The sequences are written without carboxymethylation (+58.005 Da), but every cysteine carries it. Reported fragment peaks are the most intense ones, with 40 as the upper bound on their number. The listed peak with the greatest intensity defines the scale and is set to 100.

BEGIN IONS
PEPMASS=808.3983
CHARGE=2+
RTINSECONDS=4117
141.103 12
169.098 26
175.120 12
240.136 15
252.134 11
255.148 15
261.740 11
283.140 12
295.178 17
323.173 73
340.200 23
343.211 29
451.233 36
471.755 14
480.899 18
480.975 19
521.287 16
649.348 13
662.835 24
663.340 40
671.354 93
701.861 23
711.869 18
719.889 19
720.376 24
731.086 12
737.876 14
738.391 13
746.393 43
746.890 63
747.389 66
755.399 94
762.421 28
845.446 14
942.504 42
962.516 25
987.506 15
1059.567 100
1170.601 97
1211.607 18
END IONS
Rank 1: [Acetyl]-APAM[Oxidation]QPAEIQFAQR
How sure: fairly high
Modifications: acetylation on the N-terminus and oxidation on M4 | Precursor mass error: -0.2 ppm | Matched intensity: 23% | Bonds covered: 6 of 13 | Source protein: Ribosomal RNA processing protein 1 homolog B (RRP1B, Q14684) | Protein positions: 2-15 | Order taken from the database: A1-Q5, A7-E8, F11-Q13
Fragment ions: 175.120 (y1), 521.287 (y4), 649.348 (y5), 762.421 (y6), 962.516 (y8), 1059.567 (y9), 1170.601 (y10-NH3)

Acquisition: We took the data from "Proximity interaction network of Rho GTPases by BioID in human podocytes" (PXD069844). In terms of species, the sample is from Homo sapiens. Recorded for this sample: material: immortalized podocytes, streptavidin pulldown; treatment: BioID bait Cdc42; genotype: wild type. Proteolysis was carried out with trypsin. The spectra were recorded on Orbitrap Fusion.